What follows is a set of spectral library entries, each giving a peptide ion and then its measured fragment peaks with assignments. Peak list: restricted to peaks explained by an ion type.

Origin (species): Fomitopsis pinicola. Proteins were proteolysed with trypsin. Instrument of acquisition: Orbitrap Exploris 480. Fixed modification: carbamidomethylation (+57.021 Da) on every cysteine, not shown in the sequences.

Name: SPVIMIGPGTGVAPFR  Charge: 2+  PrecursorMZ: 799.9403
* 120.081 | 20.5 (Imm-F)
* 157.098 | 7.9 (a2+)
* 169.134 | 11.7 (internal PV-CO)
* 175.119 | 11.9 (y1+)
* 185.093 | 18.6 (b2+)
* 197.128 | 14.1 (internal PV)
* 245.132 | 6.3 (internal IM)
* 266.151 | 7.4 (b3-H2O+)
* 284.161 | 53.5 (b3+)
* 310.213 | 10.4 (internal PVI)
* 369.252 | 11.2 (a4+)
* 397.244 | 29.0 (b4+)
* 419.243 | 6.6 (y3+)
* 528.283 | 25.9 (b5+)
* 646.362 | 5.2 (y6+)
* 901.487 | 50.0 (y9+)
* 958.510 | 100.0 (y10+)
* 1071.590 | 45.7 (y11+)
* 1202.635 | 48.3 (y12+)
* 1315.719 | 16.8 (y13+)
* 1414.773 | 6.6 (y14+)
Confidence: confident

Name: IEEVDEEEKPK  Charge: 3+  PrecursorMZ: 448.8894
* 129.102 | 100.0 (y1-H2O+)
* 147.113 | 27.3 (y1+)
* 215.140 | 58.4 (a2+)
* 226.156 | 21.4 (y2-H2O+)
* 243.133 | 24.6 (b2+)
* 244.165 | 64.3 (y2+)
* 630.345 | 15.2 (y5+)
* 741.372 | 11.7 (y6-H2O+)
* 759.386 | 19.6 (y6+)
* 874.416 | 54.3 (y7+)
* 973.479 | 17.2 (y8+)
Confidence: confident